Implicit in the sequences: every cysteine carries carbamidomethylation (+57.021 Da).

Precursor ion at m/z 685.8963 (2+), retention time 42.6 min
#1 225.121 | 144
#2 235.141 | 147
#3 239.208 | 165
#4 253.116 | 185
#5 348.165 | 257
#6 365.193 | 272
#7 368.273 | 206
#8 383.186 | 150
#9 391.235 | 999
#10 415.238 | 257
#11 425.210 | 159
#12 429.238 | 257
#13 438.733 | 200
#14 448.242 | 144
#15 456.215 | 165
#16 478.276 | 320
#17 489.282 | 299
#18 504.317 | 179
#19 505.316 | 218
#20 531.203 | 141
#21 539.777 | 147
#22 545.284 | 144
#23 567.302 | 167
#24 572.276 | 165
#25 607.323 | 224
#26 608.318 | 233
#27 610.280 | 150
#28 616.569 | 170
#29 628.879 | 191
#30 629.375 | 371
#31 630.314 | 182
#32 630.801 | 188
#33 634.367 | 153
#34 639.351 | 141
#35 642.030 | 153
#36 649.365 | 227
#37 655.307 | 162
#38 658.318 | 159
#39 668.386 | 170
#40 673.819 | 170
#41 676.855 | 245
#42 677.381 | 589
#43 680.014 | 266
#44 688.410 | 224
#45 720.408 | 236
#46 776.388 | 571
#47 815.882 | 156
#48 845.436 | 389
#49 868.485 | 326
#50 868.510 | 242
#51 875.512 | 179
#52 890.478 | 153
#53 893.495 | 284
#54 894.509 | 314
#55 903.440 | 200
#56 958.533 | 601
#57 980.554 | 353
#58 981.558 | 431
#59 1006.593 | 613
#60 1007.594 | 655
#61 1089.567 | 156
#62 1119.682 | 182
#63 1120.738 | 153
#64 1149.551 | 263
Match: NHLLEIFLPFK (near certain)
Mods: none
Theoretical neutral mass: 1369.7758 Da
Precursor mass error: +1.6 ppm
Bonds covered: 8 of 10
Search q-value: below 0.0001
Precursor neutral mass: 1369.778 Da
Order not shown by the fragments: P9-K11
Ion assignments: b_3-NH3+ at 348.165, b_3+ at 365.193, y_3+ at 391.235, b_4+ at 478.276, y_4+ at 504.317, b_5+ at 607.323, y_10++ at 628.879, y_5-NH3+ at 634.367, precursor-NH3++ at 677.381, b_6+ at 720.408, y_7-H2O+ at 875.512, y_7+ at 893.495, b_8+ at 980.554, b_8+ M+1 at 981.558, y_8+ at 1006.593, y_8+ M+1 at 1007.594, y_9+ at 1119.682

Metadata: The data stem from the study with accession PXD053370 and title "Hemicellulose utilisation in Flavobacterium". Taxonomy: Flavobacterium sp. F52. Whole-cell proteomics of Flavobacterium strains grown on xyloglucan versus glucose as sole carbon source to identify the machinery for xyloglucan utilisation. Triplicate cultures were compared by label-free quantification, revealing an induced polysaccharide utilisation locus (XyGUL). Experimental condition: strain: DSM2064 (UW101); material: whole cells; medium: minimal A medium with xyloglucan. Enzymatic digestion was performed using trypsin. Spectrometer: Orbitrap Fusion.